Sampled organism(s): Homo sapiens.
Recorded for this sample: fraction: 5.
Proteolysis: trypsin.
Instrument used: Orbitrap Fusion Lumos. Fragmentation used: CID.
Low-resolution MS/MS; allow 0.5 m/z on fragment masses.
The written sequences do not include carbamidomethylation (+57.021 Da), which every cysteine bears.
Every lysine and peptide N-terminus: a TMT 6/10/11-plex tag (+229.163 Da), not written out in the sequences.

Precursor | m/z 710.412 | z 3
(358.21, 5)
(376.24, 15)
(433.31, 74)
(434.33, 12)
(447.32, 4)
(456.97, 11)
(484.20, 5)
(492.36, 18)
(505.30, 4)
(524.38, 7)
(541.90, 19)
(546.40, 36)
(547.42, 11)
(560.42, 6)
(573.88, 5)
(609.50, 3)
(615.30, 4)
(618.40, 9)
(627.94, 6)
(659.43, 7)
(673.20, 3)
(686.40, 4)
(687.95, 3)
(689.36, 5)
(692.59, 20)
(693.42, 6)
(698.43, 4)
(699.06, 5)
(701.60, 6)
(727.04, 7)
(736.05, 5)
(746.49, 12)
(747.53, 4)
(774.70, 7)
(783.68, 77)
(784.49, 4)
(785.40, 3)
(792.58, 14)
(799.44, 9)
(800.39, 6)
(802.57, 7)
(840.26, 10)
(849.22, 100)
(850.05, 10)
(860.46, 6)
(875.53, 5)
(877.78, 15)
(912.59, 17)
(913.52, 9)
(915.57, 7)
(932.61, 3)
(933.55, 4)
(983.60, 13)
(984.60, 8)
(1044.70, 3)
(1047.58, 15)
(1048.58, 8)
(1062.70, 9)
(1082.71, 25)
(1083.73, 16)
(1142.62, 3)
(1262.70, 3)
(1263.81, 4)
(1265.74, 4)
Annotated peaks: 376.24 is y1 | 433.31 is y2 | 546.40 is y3 | 659.43 is y4 | 746.49 is y5 | 875.53 is y6 | 932.61 is y7 | 1047.58 is y8 | 524.38 is y8 2+ | 573.88 is y9 2+ | 609.50 is y10 2+ | 686.40 is b4 | 799.44 is b5 | 912.59 is b6 | 456.97 is b6 2+ | 983.60 is b7 | 492.36 is b7 2+ | 1082.71 is b8 | 541.90 is b8 2+ | 627.94 is b10 2+ | 692.59 is b11 2+ | 736.05 is b12 2+ | 792.58 is b13 2+ | 849.22 is b14 2+ | 877.78 is b15 2+ | 915.57 is y7-NH3 | 783.68 is b13-H2O 2+ | 840.26 is b14-H2O 2+ | 434.33 is y2 isotope | 547.42 is y3 isotope | 747.53 is y5 isotope | 800.39 is b5 isotope | 913.52 is b6 isotope | 984.60 is b7 isotope | 1048.58 is y8 isotope | 1083.73 is b8 isotope
Hits:
1) VNDQLIAVN(deam)GESLLGK (95%)
Theoretical neutral mass: 2128.2145 Da
Explained intensity: 81%
Backbone bonds with an ion: 12 of 15
Source protein: Partitioning defective 3 homolog (PARD3, Q8TEW0)
Order not shown by the fragments: V1-Q4